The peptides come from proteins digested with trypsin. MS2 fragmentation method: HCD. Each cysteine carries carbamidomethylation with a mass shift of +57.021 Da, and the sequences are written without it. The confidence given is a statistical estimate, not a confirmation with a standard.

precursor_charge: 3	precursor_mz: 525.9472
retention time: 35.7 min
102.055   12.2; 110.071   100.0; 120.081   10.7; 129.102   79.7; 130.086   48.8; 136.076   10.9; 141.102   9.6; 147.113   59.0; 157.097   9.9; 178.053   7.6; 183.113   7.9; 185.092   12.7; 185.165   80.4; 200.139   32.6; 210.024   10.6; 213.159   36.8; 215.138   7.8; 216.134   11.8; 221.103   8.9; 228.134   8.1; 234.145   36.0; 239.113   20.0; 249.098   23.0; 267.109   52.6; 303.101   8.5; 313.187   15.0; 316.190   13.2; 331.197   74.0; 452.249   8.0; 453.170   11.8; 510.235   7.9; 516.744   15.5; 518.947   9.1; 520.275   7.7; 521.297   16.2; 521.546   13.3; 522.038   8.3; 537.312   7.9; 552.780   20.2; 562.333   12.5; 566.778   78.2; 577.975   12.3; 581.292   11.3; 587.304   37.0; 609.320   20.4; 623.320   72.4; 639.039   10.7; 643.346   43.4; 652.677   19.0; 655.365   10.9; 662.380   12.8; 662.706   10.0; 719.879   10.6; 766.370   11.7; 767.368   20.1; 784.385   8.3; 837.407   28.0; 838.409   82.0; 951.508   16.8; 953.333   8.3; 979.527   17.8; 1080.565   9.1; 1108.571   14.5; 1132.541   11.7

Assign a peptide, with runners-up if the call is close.
HEADANPRAGLIPSK 99%

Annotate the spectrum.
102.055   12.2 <Imm-E>; 110.071   100.0 <Imm-H>; 120.081   10.7 <?>; 129.102   79.7 <y1-H2O>; 130.086   48.8 <y1-NH3>; 136.076   10.9 <?>; 141.102   9.6 <?>; 147.113   59.0 <y1>; 157.097   9.9 <y3-H2O^2>; 178.053   7.6 <?>; 183.113   7.9 <?>; 185.092   12.7 <int. PS>; 185.165   80.4 <?>; 200.139   32.6 <?>; 210.024   10.6 <?>; 213.159   36.8 <?>; 215.138   7.8 <?>; 216.134   11.8 <y2-H2O>; 221.103   8.9 <?>; 228.134   8.1 <?>; 234.145   36.0 <y2>; 239.113   20.0 <a2>; 249.098   23.0 <b2-H2O>; 267.109   52.6 <b2>; 303.101   8.5 <?>; 313.187   15.0 <y3-H2O>; 316.190   13.2 <?>; 331.197   74.0 <y3>; 452.249   8.0 <?>; 453.170   11.8 <b4>; 510.235   7.9 <b10^2>; 516.744   15.5 <?>; 518.947   9.1 <?>; 520.275   7.7 <prec-NH3^3>; 521.297   16.2 <?>; 521.546   13.3 <?>; 522.038   8.3 <?>; 537.312   7.9 <?>; 552.780   20.2 <?>; 562.333   12.5 <y11^2>; 566.778   78.2 <b11^2>; 577.975   12.3 <?>; 581.292   11.3 <?>; 587.304   37.0 <?>; 609.320   20.4 <?>; 623.320   72.4 <b12^2>; 639.039   10.7 <?>; 643.346   43.4 <?>; 652.677   19.0 <?>; 655.365   10.9 <y13^2>; 662.380   12.8 <?>; 662.706   10.0 <?>; 719.879   10.6 <y14^2>; 766.370   11.7 <?>; 767.368   20.1 <?>; 784.385   8.3 <?>; 837.407   28.0 <?>; 838.409   82.0 <?>; 951.508   16.8 <?>; 953.333   8.3 <?>; 979.527   17.8 <?>; 1080.565   9.1 <?>; 1108.571   14.5 <?>; 1132.541   11.7 <b11>

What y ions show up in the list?
y1, y2, y3, y11, y13 and y14.

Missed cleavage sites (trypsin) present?
1 found, after R8.

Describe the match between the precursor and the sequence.
The calculated m/z is 525.9461, so the error is +2.1 ppm.